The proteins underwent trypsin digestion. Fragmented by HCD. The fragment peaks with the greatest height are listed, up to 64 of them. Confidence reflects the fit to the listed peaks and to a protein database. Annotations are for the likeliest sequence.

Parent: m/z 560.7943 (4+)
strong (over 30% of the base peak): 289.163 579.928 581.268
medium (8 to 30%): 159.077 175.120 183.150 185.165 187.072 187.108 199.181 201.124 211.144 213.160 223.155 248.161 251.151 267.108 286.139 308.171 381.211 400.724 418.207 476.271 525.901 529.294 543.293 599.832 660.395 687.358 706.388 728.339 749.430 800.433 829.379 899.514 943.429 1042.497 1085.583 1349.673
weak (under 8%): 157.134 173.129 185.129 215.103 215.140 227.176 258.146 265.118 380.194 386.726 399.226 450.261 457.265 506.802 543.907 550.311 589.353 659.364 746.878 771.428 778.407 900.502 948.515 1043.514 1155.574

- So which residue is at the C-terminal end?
  Arginine, symbol R.

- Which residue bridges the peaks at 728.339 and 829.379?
  Subtraction gives 101.040, which matches the residue mass of threonine (T) (101.048).

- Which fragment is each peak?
  175.12 y(1) | 289.16 y(2) | 418.21 y(3) | 581.27 y(4) | 728.34 y(5) | 829.38 y(6) | 943.43 y(7) | 1042.50 y(8) | 1155.57 y(9) | 1349.67 y(11) | 187.07 b(2) | 286.14 b(3) | 399.23 b(4) | 778.41 b(7) | 948.52 b(9) | 1085.58 b(10) | 543.29 b(10)^2 | 599.83 b(11)^2 | 706.39 b(13)^2 | 381.21 b(4)-H2O | 159.08 a(2) | 258.15 a(3) | 185.17 internal VL-CO | 187.11 internal DV-CO | 199.18 internal LL-CO | 213.16 internal VL | 215.10 internal DV | 223.16 internal HI-CO | 227.18 internal LL | 251.15 internal HI | 267.11 internal EH | 308.17 internal HIG | 380.19 internal LEH

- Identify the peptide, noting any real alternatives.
    ADVLLEHIGHLVNTFYENR, probability 99%

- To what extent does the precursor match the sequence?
  Referenced to the computed m/z of 560.7919, the error is +4.2 ppm.

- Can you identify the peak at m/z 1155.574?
  Ion: y(9). m/z: 1155.574. Corresponds to the last 9 residues (LVNTFYENR), charge 1+.